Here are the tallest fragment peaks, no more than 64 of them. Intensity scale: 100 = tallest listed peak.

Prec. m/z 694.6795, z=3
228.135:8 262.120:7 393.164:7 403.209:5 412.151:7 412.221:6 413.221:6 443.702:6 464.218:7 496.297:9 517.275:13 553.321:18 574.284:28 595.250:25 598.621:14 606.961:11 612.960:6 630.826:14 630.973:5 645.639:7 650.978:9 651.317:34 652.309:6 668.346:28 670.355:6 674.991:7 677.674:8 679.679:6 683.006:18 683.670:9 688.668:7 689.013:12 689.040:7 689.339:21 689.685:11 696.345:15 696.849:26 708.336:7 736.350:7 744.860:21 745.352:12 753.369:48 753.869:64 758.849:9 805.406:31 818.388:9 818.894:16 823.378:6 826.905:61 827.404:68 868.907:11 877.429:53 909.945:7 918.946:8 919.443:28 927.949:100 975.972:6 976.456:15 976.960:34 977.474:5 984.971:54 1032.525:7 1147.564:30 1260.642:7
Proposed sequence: INTTFNMLDLNHDGHIAR
Confidence: 99%
Mods: none
Molecular formula: C89H140N28O28S
Monoisotopic mass: 2081.0113 Da
Mass error: +2.6 ppm
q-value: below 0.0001
Order not shown by the fragments: H15-I16, A17-R18
Interpreted peaks:
228.135 8 b_2
262.120 7 int(FN)
393.164 7 unknown
403.209 5 y_7++
412.151 7 unknown
412.221 6 b_4-H2O
413.221 6 unknown
443.702 6 unknown
464.218 7 int(NTTF)
496.297 9 y_4
517.275 13 unknown
553.321 18 y_5
574.284 28 y_10++
595.250 25 unknown
598.621 14 unknown
606.961 11 unknown
612.960 6 unknown
630.826 14 y_11++
630.973 5 unknown
645.639 7 unknown
650.978 9 unknown
651.317 34 y_6-NH3
652.309 6 unknown
668.346 28 y_6
670.355 6 unknown
674.991 7 unknown
677.674 8 unknown
679.679 6 unknown
683.006 18 unknown
683.670 9 unknown
688.668 7 precursor-H2O+++
689.013 12 precursor-NH3+++
689.040 7 unknown
689.339 21 unknown
689.685 11 unknown
696.345 15 y_12++
696.849 26 y_12++ iso1
708.336 7 unknown
736.350 7 unknown
744.860 21 y_13-NH3++
745.352 12 unknown
753.369 48 y_13++
753.869 64 y_13++ iso1
758.849 9 unknown
805.406 31 y_7
818.388 9 y_14-NH3++
818.894 16 y_14-NH3++ iso1
823.378 6 unknown
826.905 61 y_14++
827.404 68 y_14++ iso1
868.907 11 y_15-NH3++
877.429 53 y_15++
909.945 7 b_16-H2O++
918.946 8 b_16++
919.443 28 y_8
927.949 100 y_16++
975.972 6 y_17-H2O++
976.456 15 y_17-NH3++
976.960 34 y_17-NH3++ iso1
977.474 5 unknown
984.971 54 y_17++
1032.525 7 y_9
1147.564 30 y_10
1260.642 7 y_11

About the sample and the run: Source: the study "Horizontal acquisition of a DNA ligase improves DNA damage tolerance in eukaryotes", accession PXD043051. Sample source (organism): Adineta vaga. The sample: material: whole animal soluble protein extract. Proteolysis: trypsin. Spectra were acquired on timsTOF Pro.